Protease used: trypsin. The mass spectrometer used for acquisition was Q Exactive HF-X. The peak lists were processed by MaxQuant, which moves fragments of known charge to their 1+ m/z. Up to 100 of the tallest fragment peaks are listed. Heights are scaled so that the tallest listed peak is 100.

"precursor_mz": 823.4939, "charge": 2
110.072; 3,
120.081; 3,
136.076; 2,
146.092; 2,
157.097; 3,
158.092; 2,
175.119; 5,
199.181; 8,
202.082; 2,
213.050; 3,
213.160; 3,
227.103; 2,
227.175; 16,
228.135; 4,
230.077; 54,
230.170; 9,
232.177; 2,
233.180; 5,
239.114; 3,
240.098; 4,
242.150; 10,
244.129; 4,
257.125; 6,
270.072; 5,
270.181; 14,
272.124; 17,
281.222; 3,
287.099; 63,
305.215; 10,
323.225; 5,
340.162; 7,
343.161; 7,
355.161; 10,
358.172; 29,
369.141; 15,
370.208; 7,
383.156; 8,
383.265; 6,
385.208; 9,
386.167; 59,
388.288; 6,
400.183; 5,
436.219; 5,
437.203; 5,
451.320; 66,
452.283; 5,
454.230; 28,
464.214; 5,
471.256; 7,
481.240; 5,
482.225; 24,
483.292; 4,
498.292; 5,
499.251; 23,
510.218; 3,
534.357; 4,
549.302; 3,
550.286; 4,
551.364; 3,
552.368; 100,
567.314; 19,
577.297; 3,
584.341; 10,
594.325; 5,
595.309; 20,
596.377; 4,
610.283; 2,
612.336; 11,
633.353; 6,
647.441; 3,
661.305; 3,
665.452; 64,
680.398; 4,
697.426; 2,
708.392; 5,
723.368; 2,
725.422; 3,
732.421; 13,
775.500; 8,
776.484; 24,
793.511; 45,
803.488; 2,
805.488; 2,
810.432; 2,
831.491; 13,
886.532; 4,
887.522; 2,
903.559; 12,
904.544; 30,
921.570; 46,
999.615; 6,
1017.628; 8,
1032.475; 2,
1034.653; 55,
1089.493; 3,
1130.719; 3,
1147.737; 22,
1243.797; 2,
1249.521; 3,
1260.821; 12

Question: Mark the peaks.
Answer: y1 (451.320), y2 (552.368), y3 (665.452), y4 (793.511), y5 (921.570), y6 (1034.653), y7 (1147.737), y8 (1260.821), b2 (230.077), b3 (287.099), b4 (386.167), b5 (499.251), b6 (612.336), b7 (725.422), y2-H2O (534.357), y3-H2O (647.441), y4-H2O (775.500), y4-NH3 (776.484), y5-H2O (903.559), y5-NH3 (904.544), y6-NH3 (1017.628), y7-NH3 (1130.719), y8-NH3 (1243.797), b2-NH3 (213.050), b3-NH3 (270.072), b4-NH3 (369.141), b5-H2O (481.240), b5-NH3 (482.225), b6-H2O (594.325), b6-NH3 (595.309), b7-NH3 (708.392), a2 (202.082), a4 (358.172), a5 (471.256), a6 (584.341), a7 (697.426), internal GV (157.097), internal LL-CO (199.181), internal VL (213.160), internal LL (227.175), internal LQ (242.150), internal QQ (257.125), internal GVL (270.181), internal DGV (272.124), internal LQQ (370.208), internal GVLL (383.265), internal DGVL (385.208), internal LLQQ (483.292), intact tag (305.215)

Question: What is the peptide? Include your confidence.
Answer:
- NDGVLLLQQLTK(+304.21): 0.99